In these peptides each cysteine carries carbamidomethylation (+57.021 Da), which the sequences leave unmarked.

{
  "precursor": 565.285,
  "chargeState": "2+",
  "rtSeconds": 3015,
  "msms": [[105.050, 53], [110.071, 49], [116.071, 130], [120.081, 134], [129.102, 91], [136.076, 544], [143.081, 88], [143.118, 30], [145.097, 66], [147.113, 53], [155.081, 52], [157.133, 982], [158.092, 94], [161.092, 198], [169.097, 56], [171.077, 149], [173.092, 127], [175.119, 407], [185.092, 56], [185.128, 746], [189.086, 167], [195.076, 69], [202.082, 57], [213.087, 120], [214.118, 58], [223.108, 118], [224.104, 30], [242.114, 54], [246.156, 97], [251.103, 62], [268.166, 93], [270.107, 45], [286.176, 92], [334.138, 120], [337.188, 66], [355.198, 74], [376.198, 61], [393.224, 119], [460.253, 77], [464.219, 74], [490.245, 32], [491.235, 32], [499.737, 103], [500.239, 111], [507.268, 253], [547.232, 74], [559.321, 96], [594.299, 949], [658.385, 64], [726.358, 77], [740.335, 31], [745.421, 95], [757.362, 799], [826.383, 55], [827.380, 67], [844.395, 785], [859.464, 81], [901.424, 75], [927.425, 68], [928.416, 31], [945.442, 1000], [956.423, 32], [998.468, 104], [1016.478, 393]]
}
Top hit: LATSYSNFAR, probability 99%
Modifications: none
Elemental formula: C50H76N14O16
Calculated mass: 1128.5564 Da
Bonds covered: 9 of 9
From protein: Uncharacterized protein (D9Q98_009279, A0A9D4YWY6)
Protein positions: 80-89
Explained peaks:
120.081 → immonium F
136.076 → immonium Y
145.097 → internal-AT-CO
155.081 → internal-AT-H2O
157.133 → a2
158.092 → y1-NH3
161.092 → internal-TS-CO
171.077 → internal-TS-H2O
173.092 → internal-AT
175.119 → y1
185.128 → b2
189.086 → internal-TS
202.082 → internal-SN
223.108 → internal-SY-CO
246.156 → y2
251.103 → internal-SY
268.166 → b3-H2O
286.176 → b3
355.198 → b4-H2O
376.198 → y3-NH3
393.224 → y3
464.219 → y8-H2O 2+
490.245 → y4-NH3
499.737 → y9-H2O 2+
500.239 → y9-H2O 2+ isotope
507.268 → y4
594.299 → y5
740.335 → y6-NH3
757.362 → y6
826.383 → y7-H2O
844.395 → y7
927.425 → y8-H2O
928.416 → y8-NH3
945.442 → y8
998.468 → y9-H2O
1016.478 → y9

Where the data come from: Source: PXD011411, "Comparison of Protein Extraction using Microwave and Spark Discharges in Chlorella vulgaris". This one is from Chlorella vulgaris. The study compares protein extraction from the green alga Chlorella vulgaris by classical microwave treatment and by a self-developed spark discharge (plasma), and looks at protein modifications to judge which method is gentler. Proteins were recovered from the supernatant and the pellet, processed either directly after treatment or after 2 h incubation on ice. Sample details: material: whole cells; treatment: spark discharge; extract: pellet; time: directly processed. The digesting enzyme was trypsin. MS instrument: Q Exactive | fragmentation: HCD.